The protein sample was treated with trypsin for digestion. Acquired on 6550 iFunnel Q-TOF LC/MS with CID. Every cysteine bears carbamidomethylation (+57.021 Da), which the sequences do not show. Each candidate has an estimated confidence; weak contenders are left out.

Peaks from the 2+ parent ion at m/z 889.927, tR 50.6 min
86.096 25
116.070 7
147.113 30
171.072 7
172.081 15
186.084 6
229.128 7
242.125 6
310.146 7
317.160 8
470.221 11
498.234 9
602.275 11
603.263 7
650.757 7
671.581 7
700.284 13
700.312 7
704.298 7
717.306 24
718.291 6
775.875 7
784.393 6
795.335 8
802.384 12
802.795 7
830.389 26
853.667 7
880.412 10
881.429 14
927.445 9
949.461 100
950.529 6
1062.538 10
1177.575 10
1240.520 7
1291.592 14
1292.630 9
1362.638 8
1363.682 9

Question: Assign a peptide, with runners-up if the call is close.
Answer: LDSTANDIPNDTFEVK (99%)

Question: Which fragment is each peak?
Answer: 86.096: imm L/I, 147.113: y1, 470.221: b5-H2O, 602.275: b6, 700.284: b7-NH3, 717.306: b7, 775.875: y14(2+), 830.389: b8, 881.429: precursor-NH3(2+), 927.445: b9, 949.461: y8, 1062.538: y9, 1177.575: y10, 1240.520: b12-NH3, 1291.592: y11, 1362.638: y12

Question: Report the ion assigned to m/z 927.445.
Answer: At m/z 927.445 the ion is b9, which denotes the first 9 residues (LDSTANDIP), charge 1+.